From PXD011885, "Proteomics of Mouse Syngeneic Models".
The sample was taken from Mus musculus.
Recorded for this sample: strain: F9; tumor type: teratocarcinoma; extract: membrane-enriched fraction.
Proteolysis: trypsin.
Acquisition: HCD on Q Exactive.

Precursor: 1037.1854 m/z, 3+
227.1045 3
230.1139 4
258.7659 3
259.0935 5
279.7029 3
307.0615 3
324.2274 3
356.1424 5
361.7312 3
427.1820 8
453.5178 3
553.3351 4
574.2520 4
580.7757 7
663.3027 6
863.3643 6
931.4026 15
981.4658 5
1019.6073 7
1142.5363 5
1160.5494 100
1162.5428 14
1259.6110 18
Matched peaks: int. PE at 227.1045 | int. TQ at 230.1139 | b2 at 259.0935 | int. PLL at 324.2274 | int. PEE at 356.1424 | int. PEEA at 427.1820 | int. PLLTQ at 553.3351 | int. PEEAF at 574.2520 | y10++ at 580.7757 | y5 at 663.3027 | y7 at 863.3643 | b8 at 931.4026 | y10-H2O at 1142.5363 | y10 at 1160.5494 | y11 at 1259.6110
Proposed peptide: EEVPEEAFPGAAAPLLTQVPTVEAPEMMR, 60%; other, 40%
Neutral mass: 3108.534 Da